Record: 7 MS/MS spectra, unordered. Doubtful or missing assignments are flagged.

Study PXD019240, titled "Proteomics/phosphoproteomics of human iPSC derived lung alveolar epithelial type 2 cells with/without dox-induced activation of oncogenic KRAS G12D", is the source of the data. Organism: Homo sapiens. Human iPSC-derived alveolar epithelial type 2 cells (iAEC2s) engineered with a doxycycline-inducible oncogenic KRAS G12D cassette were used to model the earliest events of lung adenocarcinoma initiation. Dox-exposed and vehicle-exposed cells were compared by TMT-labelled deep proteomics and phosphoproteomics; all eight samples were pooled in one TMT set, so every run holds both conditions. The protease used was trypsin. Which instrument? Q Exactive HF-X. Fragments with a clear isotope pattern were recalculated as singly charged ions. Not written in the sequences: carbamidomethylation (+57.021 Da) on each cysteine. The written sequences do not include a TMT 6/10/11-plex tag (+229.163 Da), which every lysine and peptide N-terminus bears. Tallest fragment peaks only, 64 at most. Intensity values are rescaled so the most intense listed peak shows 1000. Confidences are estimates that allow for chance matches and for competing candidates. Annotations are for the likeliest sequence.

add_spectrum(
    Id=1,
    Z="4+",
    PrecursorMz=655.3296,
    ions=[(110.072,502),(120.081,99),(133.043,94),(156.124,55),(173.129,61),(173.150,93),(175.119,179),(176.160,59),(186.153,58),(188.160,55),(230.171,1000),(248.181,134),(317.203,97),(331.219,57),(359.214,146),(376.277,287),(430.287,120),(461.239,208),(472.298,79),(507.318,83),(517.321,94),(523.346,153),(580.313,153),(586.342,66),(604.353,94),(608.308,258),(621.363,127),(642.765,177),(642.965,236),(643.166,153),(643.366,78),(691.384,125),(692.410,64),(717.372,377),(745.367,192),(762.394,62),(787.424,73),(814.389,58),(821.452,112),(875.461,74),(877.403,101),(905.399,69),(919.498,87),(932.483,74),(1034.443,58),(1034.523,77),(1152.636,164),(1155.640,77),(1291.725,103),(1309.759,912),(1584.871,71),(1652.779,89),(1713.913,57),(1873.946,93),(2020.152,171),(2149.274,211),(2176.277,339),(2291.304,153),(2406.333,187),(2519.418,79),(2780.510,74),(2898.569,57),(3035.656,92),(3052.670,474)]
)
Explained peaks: y1 +K (376.277) | y2 +M (507.318) | y3 +N (621.363) | y9 (1584.871) | y10 +E (1713.913) | y11 +C (1873.946) | b2 +AC (461.239) | b3 +F (608.308) | b4 +H (745.367) | b5 +C (905.399) | b6 +E (1034.443) | b9 +TCK (1652.779) | y4-NH3²⁺ (359.214) | a3 (580.313) | a4 (717.372) | a5 (877.403) | immonium H (110.072) | immonium F (120.081) | immonium C(cam) (133.043) | whole tag (230.171)
Rank 1: ACFHCETCKMTLNMK, probability 0.99
Theoretical neutral mass: 2617.2916 Da
Intensity explained: 40%
Bonds covered: 9 of 14
Taxon: Homo sapiens

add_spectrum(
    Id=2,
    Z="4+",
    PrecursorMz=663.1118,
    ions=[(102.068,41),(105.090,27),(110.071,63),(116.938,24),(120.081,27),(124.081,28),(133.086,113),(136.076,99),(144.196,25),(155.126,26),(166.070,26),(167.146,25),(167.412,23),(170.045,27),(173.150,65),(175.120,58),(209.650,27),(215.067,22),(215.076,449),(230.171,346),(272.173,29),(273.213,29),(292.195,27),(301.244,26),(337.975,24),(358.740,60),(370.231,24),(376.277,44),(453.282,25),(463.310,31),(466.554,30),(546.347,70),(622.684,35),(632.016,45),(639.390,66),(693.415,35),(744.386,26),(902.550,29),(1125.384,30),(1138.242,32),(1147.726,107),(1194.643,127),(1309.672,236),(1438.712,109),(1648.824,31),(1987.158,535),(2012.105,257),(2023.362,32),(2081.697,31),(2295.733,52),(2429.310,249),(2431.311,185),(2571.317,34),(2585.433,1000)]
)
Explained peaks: y1 +K (376.277) | y2 +S (463.310) | b2²⁺ +KE (358.740) | b6 (1194.643) | b7 +D (1309.672) | b8 +E (1438.712) | y3-CH4SO (546.347) | y4-CH4SO (693.415) | y6-CH4SO (1147.726) | immonium F (120.081) | whole tag (230.171)
Rank 1: KESEFDDEPKFM(ox)SK, probability 0.90
Theoretical neutral mass: 2648.4179 Da
Intensity explained: 23%
Bonds covered: 6 of 13
Taxon: Homo sapiens

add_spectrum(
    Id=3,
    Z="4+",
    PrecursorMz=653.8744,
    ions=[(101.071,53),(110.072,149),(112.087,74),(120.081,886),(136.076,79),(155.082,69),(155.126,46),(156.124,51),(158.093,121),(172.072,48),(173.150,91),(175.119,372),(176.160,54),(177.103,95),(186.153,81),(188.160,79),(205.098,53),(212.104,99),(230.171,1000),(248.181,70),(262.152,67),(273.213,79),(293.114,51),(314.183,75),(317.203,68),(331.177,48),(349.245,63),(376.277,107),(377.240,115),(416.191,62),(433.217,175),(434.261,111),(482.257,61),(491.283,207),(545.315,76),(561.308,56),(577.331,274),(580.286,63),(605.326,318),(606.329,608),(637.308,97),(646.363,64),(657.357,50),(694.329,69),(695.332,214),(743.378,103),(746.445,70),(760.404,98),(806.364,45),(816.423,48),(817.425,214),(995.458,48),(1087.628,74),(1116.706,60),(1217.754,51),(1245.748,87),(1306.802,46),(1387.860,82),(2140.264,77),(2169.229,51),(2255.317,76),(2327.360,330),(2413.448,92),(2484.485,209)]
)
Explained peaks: y1 +R (175.119) | b1 +S (317.203) | b3 +VE (545.315) | b4 +T (646.363) | b6 +LK (1116.706) | b7 +E (1245.748) | y1-NH3 (158.093) | a7 (1217.754) | immonium R-NH3 (112.087) | whole tag (230.171)
Rank 1: SVETLKEM(ox)IKSGM(ox)NVAR, probability 0.90
Theoretical neutral mass: 2611.4646 Da
Intensity explained: 23%
Bonds covered: 6 of 16
Taxon: Homo sapiens

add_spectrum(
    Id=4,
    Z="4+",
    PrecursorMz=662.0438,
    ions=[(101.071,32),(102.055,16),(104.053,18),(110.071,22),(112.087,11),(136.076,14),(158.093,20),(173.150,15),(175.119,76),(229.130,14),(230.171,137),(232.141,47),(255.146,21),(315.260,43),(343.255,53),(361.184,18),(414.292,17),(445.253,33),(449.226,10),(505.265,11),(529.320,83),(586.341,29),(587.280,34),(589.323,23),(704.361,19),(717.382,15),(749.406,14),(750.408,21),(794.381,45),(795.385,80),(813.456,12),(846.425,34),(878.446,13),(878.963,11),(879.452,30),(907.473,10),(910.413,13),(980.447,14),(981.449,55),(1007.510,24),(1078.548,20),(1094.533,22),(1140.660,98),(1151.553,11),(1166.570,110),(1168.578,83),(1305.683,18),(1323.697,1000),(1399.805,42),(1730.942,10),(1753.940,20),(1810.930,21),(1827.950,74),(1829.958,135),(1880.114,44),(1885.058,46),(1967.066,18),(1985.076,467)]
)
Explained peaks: y2 +HV (255.146) | y4 +GH (449.226) | b2 +M(ox)Q (505.265) | b4 +AQ (704.361) | immonium Q (101.071) | immonium M (104.053) | immonium H (110.071) | whole tag (230.171)
Rank 1: M(ox)QAQM(ox)QMQMQGGDGDGGALGHHV, probability 0.25; alternatively M(ox)QAQMQMQM(ox)QGGDGDGGALGHHV, probability 0.15; alternatively M(ox)QAQMQM(ox)QMQGGDGDGGALGHHV, probability 0.15
The peaks do not settle the modification site.

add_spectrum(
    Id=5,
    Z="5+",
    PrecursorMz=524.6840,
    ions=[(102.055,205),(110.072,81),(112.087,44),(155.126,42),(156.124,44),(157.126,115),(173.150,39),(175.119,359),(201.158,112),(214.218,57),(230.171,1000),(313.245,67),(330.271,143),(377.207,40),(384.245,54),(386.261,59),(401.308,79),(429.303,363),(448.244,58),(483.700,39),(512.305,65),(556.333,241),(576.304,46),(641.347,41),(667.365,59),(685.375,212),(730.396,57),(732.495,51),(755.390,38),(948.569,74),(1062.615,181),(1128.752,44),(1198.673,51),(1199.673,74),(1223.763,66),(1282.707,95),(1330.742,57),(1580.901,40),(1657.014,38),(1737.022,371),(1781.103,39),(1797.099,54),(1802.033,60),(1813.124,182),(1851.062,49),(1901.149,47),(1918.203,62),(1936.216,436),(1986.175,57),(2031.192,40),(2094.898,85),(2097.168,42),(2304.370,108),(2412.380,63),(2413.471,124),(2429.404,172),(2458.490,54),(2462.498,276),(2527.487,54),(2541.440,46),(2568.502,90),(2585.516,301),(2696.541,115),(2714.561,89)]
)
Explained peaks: y1 +R (175.119) | y4 +ISK (732.495) | y6 +SE (948.569) | y7 +N (1062.615) | y8 +H (1199.673) | b1 +M(ox) (377.207) | b2 +A (448.244) | b3 +Q (576.304) | y9-CH4SO (1282.707) | y11-CH4SO (1737.022) | y12-CH4SO (1851.062) | b2-CH4SO (384.245) | b3-CH4SO (512.305) | b4-CH4SO (641.347) | b5-CH4SO (755.390) | immonium E (102.055) | immonium H (110.072) | immonium R-NH3 (112.087) | whole tag (230.171)
Rank 1: M(ox)AQENPKM(ox)HNSEISKR, probability 0.90
Theoretical neutral mass: 2618.3877 Da
Intensity explained: 39%
Bonds covered: 8 of 15

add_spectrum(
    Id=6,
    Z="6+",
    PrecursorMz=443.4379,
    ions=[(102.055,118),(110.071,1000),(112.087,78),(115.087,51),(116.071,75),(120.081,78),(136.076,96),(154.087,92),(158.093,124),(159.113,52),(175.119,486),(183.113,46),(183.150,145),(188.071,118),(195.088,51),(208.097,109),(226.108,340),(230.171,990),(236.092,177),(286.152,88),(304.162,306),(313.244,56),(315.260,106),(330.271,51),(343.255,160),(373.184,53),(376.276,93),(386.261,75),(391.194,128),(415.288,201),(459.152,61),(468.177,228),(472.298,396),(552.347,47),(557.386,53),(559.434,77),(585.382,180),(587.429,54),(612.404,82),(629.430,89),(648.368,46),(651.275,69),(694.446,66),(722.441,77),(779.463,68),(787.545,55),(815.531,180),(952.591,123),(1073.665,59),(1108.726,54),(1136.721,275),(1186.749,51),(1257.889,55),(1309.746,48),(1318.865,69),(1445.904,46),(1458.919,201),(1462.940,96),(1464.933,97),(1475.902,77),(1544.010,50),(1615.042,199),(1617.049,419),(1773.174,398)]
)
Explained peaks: y1 +R (175.119) | y3 +PK (629.430) | y5 +SV (815.531) | y6 +H (952.591) | y9 +EVE (1309.746) | b1 +I (343.255) | b2 +E (472.298) | b3 +L (585.382) | b4 +H (722.441) | b5 +G (779.463) | b6 +K (1136.721) | b9 +PIE (1475.902) | y1-NH3 (158.093) | y3-NH3 (612.404) | a1 (315.260) | a3 (557.386) | a4 (694.446) | a6 (1108.726) | internal-HGK (552.347) | immonium E (102.055) | immonium H (110.071) | immonium R-NH3 (112.087) | whole tag (230.171)
Rank 1: IELHGKPIEVEHSVPKR, probability 0.99
Theoretical neutral mass: 2654.5840 Da
Intensity explained: 50%
Bonds covered: 12 of 16
Taxon: Homo sapiens

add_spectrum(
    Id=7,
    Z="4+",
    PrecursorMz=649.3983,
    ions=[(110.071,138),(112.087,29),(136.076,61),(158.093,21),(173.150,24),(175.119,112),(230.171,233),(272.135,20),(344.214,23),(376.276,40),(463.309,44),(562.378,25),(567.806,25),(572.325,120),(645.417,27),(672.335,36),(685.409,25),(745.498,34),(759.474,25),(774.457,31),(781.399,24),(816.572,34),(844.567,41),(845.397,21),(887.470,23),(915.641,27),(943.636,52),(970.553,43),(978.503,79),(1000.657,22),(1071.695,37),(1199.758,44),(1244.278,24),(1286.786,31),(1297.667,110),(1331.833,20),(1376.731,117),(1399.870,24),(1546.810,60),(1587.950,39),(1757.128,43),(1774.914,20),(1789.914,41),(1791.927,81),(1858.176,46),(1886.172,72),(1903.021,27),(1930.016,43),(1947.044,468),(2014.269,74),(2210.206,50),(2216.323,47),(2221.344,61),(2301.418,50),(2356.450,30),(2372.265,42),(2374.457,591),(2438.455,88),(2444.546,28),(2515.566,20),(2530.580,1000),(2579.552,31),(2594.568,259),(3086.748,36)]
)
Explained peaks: y1 +K (376.276) | y2 +S (463.309) | y3 +V (562.378) | b3 +GTK (745.498) | b4 +V (844.567) | b5 +V (943.636) | b6 +G (1000.657) | b7 +A (1071.695) | b8 +Q (1199.758) | b9 +S (1286.786) | b10 +L (1399.870) | b11 +K (1757.128) | b12 +E (1886.172) | y4-CH4SO (645.417) | y5-CH4SO (774.457) | y8-CH4SO (1331.833) | y11-CH4SO (1587.950) | a4 (816.572) | a5 (915.641) | a12 (1858.176) | p (2594.568) | whole tag (230.171)
Rank 1: GTKVVGAQSLKEM(ox)VSK, probability 0.90
Theoretical neutral mass: 2593.5648 Da
Intensity explained: 23%
Bonds covered: 13 of 15
Taxon: Homo sapiens